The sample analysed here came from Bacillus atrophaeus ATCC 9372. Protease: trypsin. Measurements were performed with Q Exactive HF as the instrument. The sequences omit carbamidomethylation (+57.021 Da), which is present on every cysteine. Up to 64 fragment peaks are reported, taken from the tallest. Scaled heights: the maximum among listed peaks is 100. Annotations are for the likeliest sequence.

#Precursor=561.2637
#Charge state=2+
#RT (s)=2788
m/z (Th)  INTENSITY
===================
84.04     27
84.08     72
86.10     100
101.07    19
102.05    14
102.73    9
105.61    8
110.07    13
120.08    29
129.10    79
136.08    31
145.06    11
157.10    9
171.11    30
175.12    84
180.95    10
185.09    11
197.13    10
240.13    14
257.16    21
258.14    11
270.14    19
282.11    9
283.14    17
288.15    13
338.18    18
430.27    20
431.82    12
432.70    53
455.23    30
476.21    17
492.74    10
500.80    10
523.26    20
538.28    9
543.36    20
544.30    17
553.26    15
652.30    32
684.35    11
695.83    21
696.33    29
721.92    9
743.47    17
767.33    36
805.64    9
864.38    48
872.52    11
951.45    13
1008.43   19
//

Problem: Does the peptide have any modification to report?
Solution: Negative.

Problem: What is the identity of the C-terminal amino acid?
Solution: Arginine, symbol R.

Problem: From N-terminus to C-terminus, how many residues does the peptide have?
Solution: 10 amino acid residues.

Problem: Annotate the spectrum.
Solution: 175.12 -> y1, 523.26 -> y4, 652.30 -> y5, 767.33 -> y6, 864.38 -> y7, 432.70 -> y7(2+), 476.21 -> y8(2+), 1008.43 -> y9, 171.11 -> b2, 258.14 -> b3, 240.13 -> b3-18, 145.06 -> int. GS, 157.10 -> int. SP-28, 185.09 -> int. SP, 84.04 -> immonium E-18, 86.10 -> immonium L/I, 102.05 -> immonium E, 120.08 -> immonium F

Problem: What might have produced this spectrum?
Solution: LGSPDESNFR, 0.99
Apparently also in the isolation window: KLGEQQKESIILAAR (3+, m/z 562.00): 430.27 -> y4, 543.36 -> y5, 743.47 -> y7, 872.52 -> y8